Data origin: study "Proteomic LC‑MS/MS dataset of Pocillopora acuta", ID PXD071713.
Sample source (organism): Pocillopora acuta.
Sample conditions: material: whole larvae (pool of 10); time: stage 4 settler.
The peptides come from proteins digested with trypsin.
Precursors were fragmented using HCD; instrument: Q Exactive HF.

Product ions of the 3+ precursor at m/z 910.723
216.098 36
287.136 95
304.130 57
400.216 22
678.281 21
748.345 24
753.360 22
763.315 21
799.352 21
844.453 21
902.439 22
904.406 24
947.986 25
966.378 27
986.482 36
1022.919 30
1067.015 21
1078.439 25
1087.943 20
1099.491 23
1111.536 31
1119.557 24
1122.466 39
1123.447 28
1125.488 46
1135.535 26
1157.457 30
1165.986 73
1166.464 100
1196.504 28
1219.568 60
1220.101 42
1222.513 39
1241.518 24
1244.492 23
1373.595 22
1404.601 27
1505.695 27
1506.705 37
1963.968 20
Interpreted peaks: 748.35 y6; 1244.49 y10; 1122.47 y19²⁺; 1165.99 y20²⁺; 1222.51 y21²⁺; 287.14 b3; 400.22 b4; 678.28 y11-NH3²⁺; 1078.44 y18-NH3²⁺; 1157.46 y20-NH3²⁺
Possible identities: {"TGQLSAELDQAEDQHDEDEQTNEK": 0.60}
Precursor neutral mass: 2729.147 Da